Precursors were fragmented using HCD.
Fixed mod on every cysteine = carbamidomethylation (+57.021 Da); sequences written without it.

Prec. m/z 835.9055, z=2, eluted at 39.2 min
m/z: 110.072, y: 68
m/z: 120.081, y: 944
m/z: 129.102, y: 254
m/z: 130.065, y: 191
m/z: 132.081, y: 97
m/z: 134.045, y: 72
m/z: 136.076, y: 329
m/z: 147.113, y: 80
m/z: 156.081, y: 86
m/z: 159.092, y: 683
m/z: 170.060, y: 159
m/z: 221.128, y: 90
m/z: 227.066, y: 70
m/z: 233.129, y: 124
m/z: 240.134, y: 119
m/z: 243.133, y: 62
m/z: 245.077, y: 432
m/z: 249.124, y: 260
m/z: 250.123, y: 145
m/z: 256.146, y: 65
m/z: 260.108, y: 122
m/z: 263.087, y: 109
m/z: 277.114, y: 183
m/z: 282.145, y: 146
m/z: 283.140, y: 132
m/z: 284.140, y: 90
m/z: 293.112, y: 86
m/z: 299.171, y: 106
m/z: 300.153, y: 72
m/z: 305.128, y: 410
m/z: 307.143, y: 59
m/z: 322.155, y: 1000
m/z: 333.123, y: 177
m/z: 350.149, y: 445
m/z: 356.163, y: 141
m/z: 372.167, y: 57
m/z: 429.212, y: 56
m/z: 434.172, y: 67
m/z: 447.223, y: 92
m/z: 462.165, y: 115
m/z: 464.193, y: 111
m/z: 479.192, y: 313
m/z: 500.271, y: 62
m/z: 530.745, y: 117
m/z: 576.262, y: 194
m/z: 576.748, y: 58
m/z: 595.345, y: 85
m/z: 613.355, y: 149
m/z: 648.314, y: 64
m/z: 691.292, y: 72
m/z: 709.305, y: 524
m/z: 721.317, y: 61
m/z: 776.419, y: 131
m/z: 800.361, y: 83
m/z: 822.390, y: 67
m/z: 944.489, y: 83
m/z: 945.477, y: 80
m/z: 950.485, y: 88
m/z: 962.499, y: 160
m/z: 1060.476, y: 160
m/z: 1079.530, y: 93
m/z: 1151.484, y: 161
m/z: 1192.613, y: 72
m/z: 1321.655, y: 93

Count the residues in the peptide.
13 amino acid residues.

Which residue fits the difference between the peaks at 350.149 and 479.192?
A gap of 129.043 fits glutamate (E), residue mass 129.043.

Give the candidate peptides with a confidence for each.
WYEIEKIPTTFEN[Deamidated]
Conf.: 0.99

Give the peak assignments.
120.081 immonium F, 134.045 y1, 136.076 immonium Y, 159.092 immonium W, 221.128 int. TF-CO, 243.133 int. EI, 245.077 y2-H2O, 249.124 int. TF, 263.087 y2, 282.145 int. PTT-H2O, 293.112 int. YE, 300.153 int. PTT, 322.155 a2, 350.149 b2, 447.223 int. PTTF, 479.192 b3, 500.271 int. EIEK, 691.292 y6-H2O, 709.305 y6, 721.317 b5, 822.390 y7, 944.489 b7-H2O, 945.477 b7-NH3, 950.485 y8, 962.499 b7, 1079.530 y9, 1192.613 y10, 1321.655 y11

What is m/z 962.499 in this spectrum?
The peak at m/z 962.499 is b7: the first 7 residues (WYEIEKI), charge 1+.

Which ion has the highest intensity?
The peak at m/z 322.155 is a2: the first 2 residues (WY), charge 1+, minus CO.